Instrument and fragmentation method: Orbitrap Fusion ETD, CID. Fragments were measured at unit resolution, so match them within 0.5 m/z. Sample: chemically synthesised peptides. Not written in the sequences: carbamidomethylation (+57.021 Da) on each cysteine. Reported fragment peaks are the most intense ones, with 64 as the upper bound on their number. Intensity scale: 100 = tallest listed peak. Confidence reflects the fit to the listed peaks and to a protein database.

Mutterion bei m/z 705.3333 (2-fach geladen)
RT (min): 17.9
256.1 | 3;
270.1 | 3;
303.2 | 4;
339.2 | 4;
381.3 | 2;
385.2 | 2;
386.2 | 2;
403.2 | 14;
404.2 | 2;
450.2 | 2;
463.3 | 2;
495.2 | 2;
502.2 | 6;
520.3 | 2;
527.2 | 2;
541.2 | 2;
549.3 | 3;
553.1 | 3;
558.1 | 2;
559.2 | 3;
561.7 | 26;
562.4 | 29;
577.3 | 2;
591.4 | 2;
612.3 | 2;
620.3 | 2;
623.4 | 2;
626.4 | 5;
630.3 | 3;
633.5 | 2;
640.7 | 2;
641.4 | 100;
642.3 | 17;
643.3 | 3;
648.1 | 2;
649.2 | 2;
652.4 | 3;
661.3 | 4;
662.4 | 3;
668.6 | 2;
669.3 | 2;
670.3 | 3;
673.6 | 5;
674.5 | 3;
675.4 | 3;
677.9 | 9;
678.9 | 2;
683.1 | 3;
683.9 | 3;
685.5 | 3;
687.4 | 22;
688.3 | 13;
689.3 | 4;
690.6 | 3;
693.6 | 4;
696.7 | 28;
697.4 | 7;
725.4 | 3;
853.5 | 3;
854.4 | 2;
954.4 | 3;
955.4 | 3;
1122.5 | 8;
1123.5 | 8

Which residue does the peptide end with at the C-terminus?
The residue is lysine (K).

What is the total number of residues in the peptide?
The peptide is 13 residues long.

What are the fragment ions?
381.3 → y3
725.4 → y6
853.5 → y7
954.4 → y8
1122.5 → y10
561.7 → y10(2+)
626.4 → y11(2+)
385.2 → b4
685.5 → b7
270.1 → b3-18
696.7 → precursor-18(2+)
854.4 → y7 isotope
955.4 → y8 isotope

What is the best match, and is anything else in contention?
GTEPATQNTEFSK - near certain

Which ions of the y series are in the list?
y3, y6, y7, y8, y10 and y11.

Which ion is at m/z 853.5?
m/z: 853.5 | Ion: y7 | Description: the last 7 residues (QNTEFSK), charge 1+

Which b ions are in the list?
b4 and b7.